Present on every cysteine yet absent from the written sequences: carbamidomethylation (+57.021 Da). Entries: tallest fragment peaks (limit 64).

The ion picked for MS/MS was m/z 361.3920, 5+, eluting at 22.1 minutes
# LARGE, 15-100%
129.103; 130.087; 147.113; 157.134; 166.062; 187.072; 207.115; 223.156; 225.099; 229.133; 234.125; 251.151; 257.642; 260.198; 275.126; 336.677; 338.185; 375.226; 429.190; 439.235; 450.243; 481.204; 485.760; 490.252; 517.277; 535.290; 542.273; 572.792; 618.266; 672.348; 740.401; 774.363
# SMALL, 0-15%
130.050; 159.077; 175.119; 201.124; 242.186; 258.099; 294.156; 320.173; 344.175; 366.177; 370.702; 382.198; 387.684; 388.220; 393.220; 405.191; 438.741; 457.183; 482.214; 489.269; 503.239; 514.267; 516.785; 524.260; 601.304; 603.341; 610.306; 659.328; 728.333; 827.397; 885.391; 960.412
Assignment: VLHSFGEGVHHLDN[Deamidated]LK [secure, 99%]
PTMs: deamidation on N14
Mass error: +6.9 ppm
Bonds covered: 9 of 15
Measured neutral mass: 1801.924 Da
Matched peaks:
147.11,y1
260.20,y2
375.23,y3
490.25,y4
603.34,y5
740.40,y6
370.70,y6 2+
439.24,y7 2+
517.28,y9 2+
610.31,y11 2+
129.10,y1-H2O
130.09,y1-NH3
242.19,y2-H2O
572.79,y10-H2O 2+
601.30,y11-H2O 2+
294.16,internal-GVH
320.17,internal-LHS-H2O
338.19,internal-LHS
366.18,internal-HLD
429.19,internal-HSFG
481.20,internal-HLDN[Deamidated]
503.24,internal-HHLD

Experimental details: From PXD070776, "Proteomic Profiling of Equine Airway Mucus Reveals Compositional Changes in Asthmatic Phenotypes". The sample material stems from Equus caballus. Conditions of this sample: material: airway mucus from bronchoalveolar lavage fluid; extract: Alcian Blue precipitated mucus pellet, FASP tryptic digest. Protease used: trypsin. Spectra were recorded on Q Exactive HF using HCD fragmentation.